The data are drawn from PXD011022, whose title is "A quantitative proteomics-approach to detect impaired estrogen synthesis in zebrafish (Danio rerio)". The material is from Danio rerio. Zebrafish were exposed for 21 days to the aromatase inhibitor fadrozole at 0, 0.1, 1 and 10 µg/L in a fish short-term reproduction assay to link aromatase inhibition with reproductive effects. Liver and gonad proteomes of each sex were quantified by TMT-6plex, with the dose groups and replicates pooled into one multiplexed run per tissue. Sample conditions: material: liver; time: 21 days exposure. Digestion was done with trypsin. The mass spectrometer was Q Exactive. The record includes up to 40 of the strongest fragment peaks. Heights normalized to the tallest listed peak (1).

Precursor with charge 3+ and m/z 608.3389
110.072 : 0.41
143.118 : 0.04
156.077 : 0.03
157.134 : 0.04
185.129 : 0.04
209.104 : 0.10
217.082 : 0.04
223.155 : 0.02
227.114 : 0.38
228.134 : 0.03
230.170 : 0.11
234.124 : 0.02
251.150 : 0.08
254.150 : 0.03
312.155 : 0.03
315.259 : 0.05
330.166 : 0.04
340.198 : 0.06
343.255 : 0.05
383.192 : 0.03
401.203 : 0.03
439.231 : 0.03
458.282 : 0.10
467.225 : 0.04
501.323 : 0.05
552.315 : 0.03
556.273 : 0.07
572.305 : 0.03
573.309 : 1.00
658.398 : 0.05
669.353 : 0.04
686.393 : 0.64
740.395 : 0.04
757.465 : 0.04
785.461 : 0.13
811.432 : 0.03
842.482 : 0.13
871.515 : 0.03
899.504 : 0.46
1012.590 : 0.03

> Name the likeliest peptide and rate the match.
(+229.16)-IDDLVGGLAALSELHA
Conf.: secure, 99%

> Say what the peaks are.
227.114 (y2), 340.198 (y3), 556.273 (y5), 669.353 (y6), 740.395 (y7), 811.432 (y8), 343.255 (b1), 458.282 (b2), 573.309 (b3), 686.393 (b4), 785.461 (b5), 842.482 (b6), 899.504 (b7), 1012.590 (b8), 209.104 (y2-18), 315.259 (a1), 658.398 (a4), 757.465 (a5), 871.515 (a7), 157.134 (LA-28 internal), 185.129 (LA internal), 217.082 (SE internal), 223.155 (LH-28 internal), 228.134 (GGL internal), 251.150 (LH internal), 312.155 (LSE-18 internal), 330.166 (LSE internal), 401.203 (ALSE internal), 467.225 (SELH internal), 110.072 (imm(H)), 230.170 (intact tag)

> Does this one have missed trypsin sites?
Zero.

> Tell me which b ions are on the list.
b1, b2, b3, b4, b5, b6, b7 and b8.

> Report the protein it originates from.
Hemoglobin subunit alpha (hbaa1, Q90487), residues 75 to 90; number of other genes with the same peptide: 1.

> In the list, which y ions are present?
y2, y3, y5, y6, y7 and y8.